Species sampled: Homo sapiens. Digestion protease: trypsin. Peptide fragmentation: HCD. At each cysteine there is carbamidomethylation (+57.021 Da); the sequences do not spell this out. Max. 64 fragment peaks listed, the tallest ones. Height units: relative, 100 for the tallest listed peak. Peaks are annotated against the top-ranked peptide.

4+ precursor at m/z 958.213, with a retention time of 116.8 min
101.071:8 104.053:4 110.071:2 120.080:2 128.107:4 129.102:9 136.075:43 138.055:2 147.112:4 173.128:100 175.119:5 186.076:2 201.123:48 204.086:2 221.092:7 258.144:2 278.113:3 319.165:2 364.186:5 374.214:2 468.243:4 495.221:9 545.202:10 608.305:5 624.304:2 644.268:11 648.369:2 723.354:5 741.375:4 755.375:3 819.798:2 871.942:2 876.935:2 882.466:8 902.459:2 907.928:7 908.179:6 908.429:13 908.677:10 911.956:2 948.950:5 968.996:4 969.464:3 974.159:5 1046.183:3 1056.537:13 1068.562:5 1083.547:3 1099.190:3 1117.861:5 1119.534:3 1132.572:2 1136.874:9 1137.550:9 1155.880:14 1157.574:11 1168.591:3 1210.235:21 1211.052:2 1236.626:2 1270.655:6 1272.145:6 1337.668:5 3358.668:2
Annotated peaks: 147.112 = y1 +K, 468.243 = y4 +SYA, 969.464 = y9, 741.375 = y14++, 911.956 = y17++ +ANR, 608.305 = y17+++, 1132.572 = y21++, 1236.626 = y23++ +HA, 1272.145 = y24++ +A, 1337.668 = y25++ +M, 1117.861 = y31+++, 1136.874 = y32+++ +G, 1155.880 = y33+++ +G, 1210.235 = y34+++ +Y, 907.928 = y34++++, 201.123 = b2 +TV, 364.186 = b3 +Y, 129.102 = y1-H2O, 173.128 = a2, 221.092 = internal-YG, 258.144 = internal-KE, 278.113 = internal-YGG, 101.071 = imm Q, 104.053 = imm M, 110.071 = imm H, 136.075 = imm Y, 908.179 = y34++++ isotope, 908.429 = y34++++ 2nd isotope, 908.677 = y34++++ 3rd isotope
Best hit: TVYGGGCSEMLMAHAVTQLANRTPGKEAVAMESYAK via the M+1 peak
Certainty: 0.90
Molecular formula: C162H262N46O53S4 | Theoretical neutral mass: 3827.8103 Da | Cleavages seen: 13 of 35 | Protein: T-complex protein 1 subunit beta (CCT2, P78371) | Neutral mass: 3828.823 Da (M+1 peak) | Order not fixed by the main ion series: T1-V2, G6-L11, H14-A15, V16-L19, A20-R22, T23-E27, A28-E32, S33-A35